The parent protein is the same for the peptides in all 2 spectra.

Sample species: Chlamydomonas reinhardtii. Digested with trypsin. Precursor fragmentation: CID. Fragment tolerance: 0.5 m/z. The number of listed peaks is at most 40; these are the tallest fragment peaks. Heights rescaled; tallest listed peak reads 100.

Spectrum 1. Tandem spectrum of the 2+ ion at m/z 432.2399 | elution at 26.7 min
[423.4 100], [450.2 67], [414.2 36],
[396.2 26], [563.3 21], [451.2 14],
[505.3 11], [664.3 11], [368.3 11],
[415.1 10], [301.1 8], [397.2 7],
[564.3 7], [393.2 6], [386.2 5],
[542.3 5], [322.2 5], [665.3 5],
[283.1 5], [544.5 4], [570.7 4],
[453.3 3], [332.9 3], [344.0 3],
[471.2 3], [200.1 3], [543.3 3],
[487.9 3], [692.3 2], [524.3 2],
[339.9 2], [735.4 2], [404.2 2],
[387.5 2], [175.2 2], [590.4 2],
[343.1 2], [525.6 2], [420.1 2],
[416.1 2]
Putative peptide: AGATIGAFR (firm)
Peak assignments: 175.2 (y1); 200.1 (b3); 283.1 (b4-18); 301.1 (b4); 322.2 (y2); 368.3 (y7^2); 386.2 (a5); 393.2 (y3); 396.2 (b5-18); 397.2 (b5-18 iso1); 414.2 (b5); 415.1 (b5 iso1); 423.4 (parent-18^2); 450.2 (y4); 451.2 (y4 iso1); 453.3 (b6-18); 471.2 (b6); 524.3 (b7-18); 542.3 (b7); 563.3 (y5); 564.3 (y5 iso1); 664.3 (y6); 665.3 (y6 iso1); 735.4 (y7)

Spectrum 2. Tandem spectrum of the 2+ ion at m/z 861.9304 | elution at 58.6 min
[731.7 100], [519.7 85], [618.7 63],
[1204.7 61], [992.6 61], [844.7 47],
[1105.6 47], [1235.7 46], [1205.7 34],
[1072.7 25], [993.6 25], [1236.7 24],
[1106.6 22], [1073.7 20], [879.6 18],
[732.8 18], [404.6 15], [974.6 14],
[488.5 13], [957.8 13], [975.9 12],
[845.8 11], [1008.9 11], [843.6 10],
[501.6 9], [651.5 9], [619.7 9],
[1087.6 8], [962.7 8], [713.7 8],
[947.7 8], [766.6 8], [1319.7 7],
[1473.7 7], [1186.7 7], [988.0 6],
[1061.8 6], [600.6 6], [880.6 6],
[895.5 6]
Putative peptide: DASDVYDLILVDTAGR (firm)
Peak assignments: 404.6 (y4); 488.5 (b5); 519.7 (y5); 600.6 (y6-18); 618.7 (y6 or y11^2); 651.5 (b6); 713.7 (y7-18); 731.7 (y7); 732.8 (y7 iso1); 766.6 (b7); 844.7 (y8); 845.8 (y8 iso1); 879.6 (b8); 880.6 (b8 iso1); 957.8 (y9); 974.6 (b9-18); 992.6 (b9); 993.6 (b9 iso1); 1072.7 (y10); 1073.7 (y10 iso1); 1087.6 (b10-18); 1105.6 (b10); 1106.6 (b10 iso1); 1186.7 (b11-18); 1204.7 (b11); 1205.7 (b11 iso1); 1235.7 (y11); 1236.7 (y11 iso1); 1319.7 (b12); 1473.7 (b14-18)

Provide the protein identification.
SRP54-type proteins GTP-binding domain-containing protein (CHLRE_05g241450v5, A0A2K3DT85).

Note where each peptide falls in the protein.
AGATIGAFR (216-224), DASDVYDLILVDTAGR (247-262).

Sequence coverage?
Covered: 25 of 381 residues = 7%.